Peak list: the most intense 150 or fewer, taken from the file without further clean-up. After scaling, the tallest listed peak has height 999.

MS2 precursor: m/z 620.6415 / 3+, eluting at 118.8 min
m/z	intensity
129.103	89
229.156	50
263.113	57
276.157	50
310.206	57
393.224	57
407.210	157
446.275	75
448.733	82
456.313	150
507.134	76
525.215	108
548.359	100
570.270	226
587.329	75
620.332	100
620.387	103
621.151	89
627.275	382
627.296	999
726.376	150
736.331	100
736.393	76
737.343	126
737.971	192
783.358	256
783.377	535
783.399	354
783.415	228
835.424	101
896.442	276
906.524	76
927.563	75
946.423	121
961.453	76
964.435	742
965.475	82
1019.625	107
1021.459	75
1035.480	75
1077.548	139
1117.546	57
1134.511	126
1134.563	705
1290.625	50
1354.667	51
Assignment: DFDKVMVELGVGYMTR (99%)
Molecular formula: C82H130N20O25S2
Theoretical neutral mass: 1858.8957 Da
Matched intensity: 49%
Bond coverage: 8 of 15
Protein match: Fatty acid-binding protein type V (D915_003146, A0A0U1Z1I6)
Protein positions: 15-30
Order not shown by the fragments: D1-K4, V5-M6, V7-E8, M14-R16
Marked peaks: y(3) (407.21); y(8)++ (448.73); y(4) (570.27); y(5) (627.30); b(6) (736.33); y(7) (783.38); b(8)-H2O (946.42); b(8) (964.44); b(9) (1077.55); b(10) (1134.56); b(12) (1290.63); y(12) (1354.67)

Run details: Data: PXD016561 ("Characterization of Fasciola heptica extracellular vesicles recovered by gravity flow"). The sample originates from Fasciola hepatica. The study characterises the protein cargo of extracellular vesicles released in vitro by adult Fasciola hepatica and isolated by a gravity flow dialysis method, comparing it with vesicles from differential centrifugation, and tests their immunomodulatory effects on murine dendritic cells. The deposited data are a shotgun proteomics identification of the gravity-flow vesicles. Conditions of this sample: material: extracellular vesicles from excretory-secretory products; time: adult stage, 5 h culture; extract: gravity flow dialysis isolation. Cleavage enzyme: trypsin.